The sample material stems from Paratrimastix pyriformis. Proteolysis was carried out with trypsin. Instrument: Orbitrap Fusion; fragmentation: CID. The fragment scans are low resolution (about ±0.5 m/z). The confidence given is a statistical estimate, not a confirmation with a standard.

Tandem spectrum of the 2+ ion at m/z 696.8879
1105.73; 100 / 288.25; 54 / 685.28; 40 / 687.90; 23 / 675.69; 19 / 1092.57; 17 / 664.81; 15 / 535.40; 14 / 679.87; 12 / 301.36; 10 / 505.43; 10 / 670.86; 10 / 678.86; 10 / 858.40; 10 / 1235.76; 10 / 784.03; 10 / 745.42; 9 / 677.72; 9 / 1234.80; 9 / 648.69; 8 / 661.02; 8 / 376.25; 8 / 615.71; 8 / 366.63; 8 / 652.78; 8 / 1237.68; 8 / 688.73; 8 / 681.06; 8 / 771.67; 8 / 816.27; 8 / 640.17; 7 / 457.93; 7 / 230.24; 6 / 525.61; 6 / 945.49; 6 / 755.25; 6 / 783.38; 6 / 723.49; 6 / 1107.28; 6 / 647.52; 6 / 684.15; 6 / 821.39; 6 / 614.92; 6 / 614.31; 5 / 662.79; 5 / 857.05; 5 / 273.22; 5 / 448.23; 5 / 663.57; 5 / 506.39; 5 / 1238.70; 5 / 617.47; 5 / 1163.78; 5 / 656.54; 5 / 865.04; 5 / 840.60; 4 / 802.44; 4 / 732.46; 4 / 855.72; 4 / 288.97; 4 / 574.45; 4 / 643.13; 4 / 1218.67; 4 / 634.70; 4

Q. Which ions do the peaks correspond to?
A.
* 273.22 = a(1)
* 288.25 = y(2)
* 301.36 = b(1)
* 448.23 = b(2)
* 535.40 = b(3)
* 614.31 = b(4)-H2O
* 687.90 = prec-H2O 2+
* 745.42 = b(5)
* 840.60 = y(8)-H2O
* 858.40 = y(8)
* 945.49 = y(9)
* 1092.57 = y(10)
* 1105.73 = b(9)
* 1218.67 = b(10)

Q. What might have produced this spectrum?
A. (tmt)-AFSPLASSDLR (prob. 99%)

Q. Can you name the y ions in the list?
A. y2, y8, y9 and y10.

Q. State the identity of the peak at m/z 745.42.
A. The peak at m/z 745.42 is b(5): the first 5 residues (AFSPL), charge 1+.